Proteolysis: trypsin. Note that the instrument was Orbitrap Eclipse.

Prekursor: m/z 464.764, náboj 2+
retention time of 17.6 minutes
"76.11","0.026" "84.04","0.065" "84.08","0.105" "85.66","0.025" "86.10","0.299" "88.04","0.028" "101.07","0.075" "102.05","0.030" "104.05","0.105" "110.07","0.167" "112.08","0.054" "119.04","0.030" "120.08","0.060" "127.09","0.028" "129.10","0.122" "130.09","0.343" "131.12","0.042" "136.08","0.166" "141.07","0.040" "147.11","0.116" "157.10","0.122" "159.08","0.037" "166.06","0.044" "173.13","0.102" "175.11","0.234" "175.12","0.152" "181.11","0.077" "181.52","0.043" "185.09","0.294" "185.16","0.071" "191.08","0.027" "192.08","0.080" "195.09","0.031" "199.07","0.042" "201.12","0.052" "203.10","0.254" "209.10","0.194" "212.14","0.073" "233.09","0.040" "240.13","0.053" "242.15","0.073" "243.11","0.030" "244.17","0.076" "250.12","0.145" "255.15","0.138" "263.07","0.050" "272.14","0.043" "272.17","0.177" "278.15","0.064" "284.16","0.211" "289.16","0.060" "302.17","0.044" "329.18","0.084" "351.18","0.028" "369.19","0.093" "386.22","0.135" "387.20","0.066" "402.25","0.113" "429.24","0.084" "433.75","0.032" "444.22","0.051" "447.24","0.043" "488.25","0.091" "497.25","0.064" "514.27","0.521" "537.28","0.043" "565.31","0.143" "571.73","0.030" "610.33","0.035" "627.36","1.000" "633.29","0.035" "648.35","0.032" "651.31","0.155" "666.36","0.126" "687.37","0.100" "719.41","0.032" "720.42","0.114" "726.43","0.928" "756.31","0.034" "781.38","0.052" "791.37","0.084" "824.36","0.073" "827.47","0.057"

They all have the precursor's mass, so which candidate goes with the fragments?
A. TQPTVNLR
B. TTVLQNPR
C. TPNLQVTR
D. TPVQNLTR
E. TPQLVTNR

B. Matched b and y ions by option: 3 for A, 9 for B, 2 for C, 2 for D and 3 for E.

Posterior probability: 0.99
Peak identities: 84.04 -> immonium Q-NH3 | 86.10 -> immonium L/I | 101.07 -> immonium Q | 173.13 -> int. TV-CO | 175.11 -> a2 | 175.12 -> y1 | 185.09 -> b2-H2O | 201.12 -> int. TV | 203.10 -> b2 | 242.15 -> int. LQ | 243.11 -> int. QN | 255.15 -> y2-NH3 | 272.17 -> y2 | 284.16 -> b3-H2O | 302.17 -> b3 | 369.19 -> y3-NH3 | 386.22 -> y3 | 497.25 -> y4-NH3 | 514.27 -> y4 | 610.33 -> y5-NH3 | 627.36 -> y5 | 726.43 -> y6 | 827.47 -> y7
Likely also present: M(+15.99)DTYLNR/2 at m/z 464.71, with 263.07 -> b2 | 289.16 -> y2 | 402.25 -> y3 | 565.31 -> y4 | 666.36 -> y5 | 781.38 -> y6